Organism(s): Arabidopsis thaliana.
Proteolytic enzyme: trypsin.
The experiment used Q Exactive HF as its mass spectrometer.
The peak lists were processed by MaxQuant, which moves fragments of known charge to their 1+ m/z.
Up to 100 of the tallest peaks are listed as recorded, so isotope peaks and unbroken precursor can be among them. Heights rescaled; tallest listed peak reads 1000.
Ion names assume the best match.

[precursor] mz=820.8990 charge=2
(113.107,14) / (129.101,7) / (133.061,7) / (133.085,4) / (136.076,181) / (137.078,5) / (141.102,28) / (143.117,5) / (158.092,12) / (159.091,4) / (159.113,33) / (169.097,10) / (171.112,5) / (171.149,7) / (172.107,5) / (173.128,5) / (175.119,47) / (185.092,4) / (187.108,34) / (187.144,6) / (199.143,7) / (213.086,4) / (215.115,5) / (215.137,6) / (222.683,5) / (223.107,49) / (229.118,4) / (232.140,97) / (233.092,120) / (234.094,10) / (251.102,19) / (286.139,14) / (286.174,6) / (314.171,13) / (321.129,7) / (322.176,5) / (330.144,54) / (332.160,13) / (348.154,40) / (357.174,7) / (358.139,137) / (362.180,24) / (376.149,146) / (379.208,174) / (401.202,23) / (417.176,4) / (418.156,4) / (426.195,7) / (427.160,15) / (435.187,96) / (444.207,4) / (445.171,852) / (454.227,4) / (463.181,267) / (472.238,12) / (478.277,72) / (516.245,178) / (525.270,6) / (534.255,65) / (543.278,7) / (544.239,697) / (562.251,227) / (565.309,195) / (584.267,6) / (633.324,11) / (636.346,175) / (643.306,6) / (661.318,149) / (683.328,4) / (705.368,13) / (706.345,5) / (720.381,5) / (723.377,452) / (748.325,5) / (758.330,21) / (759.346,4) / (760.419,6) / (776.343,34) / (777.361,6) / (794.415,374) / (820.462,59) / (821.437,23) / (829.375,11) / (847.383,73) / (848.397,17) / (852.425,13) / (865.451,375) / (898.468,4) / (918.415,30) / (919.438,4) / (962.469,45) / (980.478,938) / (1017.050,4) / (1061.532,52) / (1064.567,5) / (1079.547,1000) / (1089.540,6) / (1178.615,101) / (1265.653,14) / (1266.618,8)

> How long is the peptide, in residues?
The peptide has 16 residues.

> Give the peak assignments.
y1	175.12
y2	232.14
y3	379.21
y4	478.28
y5	565.31
y6	636.35
y7	723.38
y8	794.42
y9	865.45
y10	980.48
y11	1079.55
y12	1178.62
y13	1265.65
y13(2+)	633.32
b2	213.09
b3	376.15
b4	463.18
b5	562.25
b6	661.32
b7	776.34
b8	847.38
b9	918.42
y1-17	158.09
y2-17	215.12
y3-17	362.18
y7-18	705.37
y7-17	706.35
y10-18	962.47
y11-18	1061.53
b3-18	358.14
b4-18	445.17
b5-18	544.24
b6-18	643.31
b7-18	758.33
b8-18	829.38
a2	185.09
a3	348.15
a4	435.19
a5	534.26
int(SV-28)	159.11
int(SV-18)	169.10
int(VV-28)	171.15
int(SV)	187.11
int(VV)	199.14
int(YS-28)	223.11
int(YS-18)	233.09
int(YS)	251.10
int(VDA)	286.14
int(SVV)	286.17
int(VVD)	314.17
int(VDAA)	357.17
int(SVVD)	401.20
imm. Y	136.08
imm. Y 13C	137.08
int(YS-18) 13C	234.09

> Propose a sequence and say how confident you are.
(pyro)-QTYSVVDAASASVFGR (firm)